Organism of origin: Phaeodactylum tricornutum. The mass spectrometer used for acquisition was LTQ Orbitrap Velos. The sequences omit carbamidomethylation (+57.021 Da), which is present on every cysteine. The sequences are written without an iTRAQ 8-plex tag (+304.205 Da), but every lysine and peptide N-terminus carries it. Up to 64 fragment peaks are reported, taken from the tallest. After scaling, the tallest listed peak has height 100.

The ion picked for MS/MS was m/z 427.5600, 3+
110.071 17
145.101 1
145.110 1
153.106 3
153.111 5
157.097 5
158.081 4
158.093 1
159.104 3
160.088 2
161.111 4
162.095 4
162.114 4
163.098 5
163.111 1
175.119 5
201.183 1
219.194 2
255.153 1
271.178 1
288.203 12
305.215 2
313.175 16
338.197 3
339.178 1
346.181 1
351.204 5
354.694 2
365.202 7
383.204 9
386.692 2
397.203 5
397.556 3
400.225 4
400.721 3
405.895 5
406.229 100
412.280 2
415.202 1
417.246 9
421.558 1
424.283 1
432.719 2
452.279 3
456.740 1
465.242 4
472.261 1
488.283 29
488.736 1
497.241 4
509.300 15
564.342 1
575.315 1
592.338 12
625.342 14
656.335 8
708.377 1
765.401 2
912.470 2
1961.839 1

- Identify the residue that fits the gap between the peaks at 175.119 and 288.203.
  Peak-to-peak difference 113.084; matches leucine or isoleucine (L/I), residue mass 113.084.

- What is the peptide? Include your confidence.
  FGM[Oxidation]HAEIR - 0.99

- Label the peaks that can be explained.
  175.119 y1 +R | 288.203 y2 +I | 417.246 y3 +E | 488.283 y4 +A | 625.342 y5 +H | 313.175 y5 2+ | 386.692 y6 2+ +M[Oxidation] | 415.202 y7 2+ +G | 452.279 b1 +F | 509.300 b2 +G | 656.335 b3 +M[Oxidation] | 397.203 b4 2+ +H | 432.719 b5 2+ +A | 497.241 b6 2+ +E | 158.093 y1-NH3 | 271.178 y2-NH3 | 708.377 y6-CH4SO | 354.694 y6-CH4SO 2+ | 765.401 y7-CH4SO | 383.204 y7-CH4SO 2+ | 592.338 b3-CH4SO | 424.283 a1 | 406.229 p-CH4SO 3+ | 421.558 p-H2O 3+ | 110.071 imm. H | 305.215 tag ion